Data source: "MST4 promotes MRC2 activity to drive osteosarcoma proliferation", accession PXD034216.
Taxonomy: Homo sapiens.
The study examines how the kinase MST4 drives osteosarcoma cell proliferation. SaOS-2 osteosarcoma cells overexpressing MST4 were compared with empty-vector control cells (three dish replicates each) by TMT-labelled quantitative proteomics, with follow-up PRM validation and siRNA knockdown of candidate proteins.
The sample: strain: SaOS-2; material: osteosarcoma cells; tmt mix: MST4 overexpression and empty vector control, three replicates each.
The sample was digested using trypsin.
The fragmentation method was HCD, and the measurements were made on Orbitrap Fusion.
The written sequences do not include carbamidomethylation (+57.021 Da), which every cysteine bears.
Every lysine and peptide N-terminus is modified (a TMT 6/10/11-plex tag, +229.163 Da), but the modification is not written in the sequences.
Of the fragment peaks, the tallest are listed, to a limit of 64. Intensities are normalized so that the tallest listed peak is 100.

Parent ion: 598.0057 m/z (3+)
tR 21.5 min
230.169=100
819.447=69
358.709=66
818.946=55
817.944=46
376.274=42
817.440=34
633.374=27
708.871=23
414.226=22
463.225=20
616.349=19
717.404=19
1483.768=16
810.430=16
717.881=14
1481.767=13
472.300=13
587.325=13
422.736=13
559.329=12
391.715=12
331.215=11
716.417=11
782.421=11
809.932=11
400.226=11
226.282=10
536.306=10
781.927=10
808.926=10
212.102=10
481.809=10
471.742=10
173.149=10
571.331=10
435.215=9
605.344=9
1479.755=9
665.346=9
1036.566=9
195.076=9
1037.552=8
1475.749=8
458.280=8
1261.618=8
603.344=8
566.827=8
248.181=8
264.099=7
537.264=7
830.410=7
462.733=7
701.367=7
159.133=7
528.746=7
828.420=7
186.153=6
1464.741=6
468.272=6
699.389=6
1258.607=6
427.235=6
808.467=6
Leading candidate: EVENEKNDK (almost certain, 99%)
Modifications: only the fixed ones | Monoisotopic mass: 1790.9983 Da | Mass error: -1.7 ppm | Explained intensity: 27% | Backbone bonds with an ion: 7 of 8 | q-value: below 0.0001 | Observed mass: 1790.995 Da
Peak identities: 376.274 (y1 +K) | 605.344 (y3 +ND) | 481.809 (y4^2+ +K) | 603.344 (y6^2+ +NE) | 717.404 (y8^2+ +VE) | 458.280 (b2 +EV) | 587.325 (b3 +E) | 701.367 (b4 +N) | 830.410 (b5 +E) | 708.871 (b8^2+ +KND) | 331.215 (a1) | 559.329 (a3) | 230.169 (tag ion)